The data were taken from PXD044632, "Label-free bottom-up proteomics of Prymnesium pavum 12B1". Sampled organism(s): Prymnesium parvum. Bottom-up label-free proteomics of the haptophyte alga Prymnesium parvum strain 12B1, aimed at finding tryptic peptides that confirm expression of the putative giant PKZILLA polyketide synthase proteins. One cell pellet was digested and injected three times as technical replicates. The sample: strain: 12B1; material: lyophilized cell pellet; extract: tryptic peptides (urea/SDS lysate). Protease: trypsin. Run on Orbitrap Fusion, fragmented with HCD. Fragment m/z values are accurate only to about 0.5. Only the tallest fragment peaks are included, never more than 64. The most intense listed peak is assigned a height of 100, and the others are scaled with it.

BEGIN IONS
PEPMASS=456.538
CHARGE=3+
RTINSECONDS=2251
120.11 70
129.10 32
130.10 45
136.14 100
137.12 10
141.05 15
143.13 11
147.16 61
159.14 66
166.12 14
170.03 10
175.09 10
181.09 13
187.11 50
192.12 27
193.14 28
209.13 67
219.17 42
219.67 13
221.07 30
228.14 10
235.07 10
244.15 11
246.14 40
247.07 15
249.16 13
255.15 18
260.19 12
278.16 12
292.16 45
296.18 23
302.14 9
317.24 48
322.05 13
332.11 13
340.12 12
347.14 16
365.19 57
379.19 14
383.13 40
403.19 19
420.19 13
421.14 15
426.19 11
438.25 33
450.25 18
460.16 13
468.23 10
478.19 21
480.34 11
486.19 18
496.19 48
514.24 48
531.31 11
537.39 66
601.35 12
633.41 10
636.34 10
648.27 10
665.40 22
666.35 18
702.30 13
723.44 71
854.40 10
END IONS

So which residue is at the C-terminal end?
Lysine, written K.

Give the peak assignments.
y1-H2O: 129.10
imm. Y: 136.14
y1: 147.16
y3^2: 159.14
a2: 181.09
b4^2 or b2-NH3: 192.12
b2: 209.13
y2: 246.14
b3-H2O: 278.16
b3: 296.18
y3: 317.24
b4-H2O: 365.19
b4: 383.13
y4: 480.34
a5: 486.19
b5-H2O: 496.19
b5: 514.24
y5: 537.39
b7: 702.30
y7: 723.44
y8: 854.40

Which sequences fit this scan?
AHSSMMGEGYAVK (0.99)

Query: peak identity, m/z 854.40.
m/z: 854.40 | Ion: y8 | Description: the last 8 residues (MGEGYAVK), charge 1+

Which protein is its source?
Phosphoglycerate kinase (AB1Y20_015805, A0AB34K1V0), residues 174 to 186.